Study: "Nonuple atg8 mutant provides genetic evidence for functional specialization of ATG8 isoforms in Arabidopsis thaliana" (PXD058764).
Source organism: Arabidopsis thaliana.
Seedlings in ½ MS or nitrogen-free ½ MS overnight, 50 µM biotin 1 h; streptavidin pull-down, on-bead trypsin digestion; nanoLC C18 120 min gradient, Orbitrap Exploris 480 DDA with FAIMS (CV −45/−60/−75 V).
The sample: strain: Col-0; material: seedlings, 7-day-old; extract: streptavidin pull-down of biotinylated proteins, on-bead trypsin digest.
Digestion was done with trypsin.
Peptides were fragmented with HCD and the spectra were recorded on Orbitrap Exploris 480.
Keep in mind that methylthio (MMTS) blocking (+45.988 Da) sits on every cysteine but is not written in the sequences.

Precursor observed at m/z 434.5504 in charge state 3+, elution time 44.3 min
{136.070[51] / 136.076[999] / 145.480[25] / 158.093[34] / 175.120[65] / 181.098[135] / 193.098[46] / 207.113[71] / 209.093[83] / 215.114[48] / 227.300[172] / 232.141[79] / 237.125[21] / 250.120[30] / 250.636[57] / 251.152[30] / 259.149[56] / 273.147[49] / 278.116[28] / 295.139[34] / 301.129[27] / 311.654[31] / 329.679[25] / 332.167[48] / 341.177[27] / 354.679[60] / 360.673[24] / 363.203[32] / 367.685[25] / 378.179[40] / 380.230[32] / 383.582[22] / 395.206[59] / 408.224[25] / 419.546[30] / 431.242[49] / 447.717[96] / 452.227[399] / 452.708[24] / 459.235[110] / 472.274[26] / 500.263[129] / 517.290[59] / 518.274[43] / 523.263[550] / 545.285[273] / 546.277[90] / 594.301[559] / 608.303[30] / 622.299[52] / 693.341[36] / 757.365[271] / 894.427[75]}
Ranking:
* NT[Dehydrated]PLHYAAGYGR: 85%
Mods: dehydration on T2
Calculated mass: 1300.6313 Da
Share of listed intensity explained: 74%
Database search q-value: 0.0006
Annotation: y1 at 175.120 | y2 at 232.141 | y3 at 395.206 | y4 at 452.227 | y5 at 523.263 | y6 at 594.301 | y7 at 757.365 | y8 at 894.427 | y8++ at 447.717 | b3 at 295.139 | b4 at 408.224 | b5 at 545.285 | b5++ at 273.147 | b6++ at 354.679 | y1-NH3 at 158.093 | y2-NH3 at 215.114 | y3-NH3 at 378.179 | b3-NH3 at 278.116 | a4 at 380.230 | a5 at 517.290 | internal T[Dehydrated]P at 181.098 | internal LH at 251.152 | internal HY at 301.129 | internal T[Dehydrated]PLH at 431.242 | Y immonium at 136.076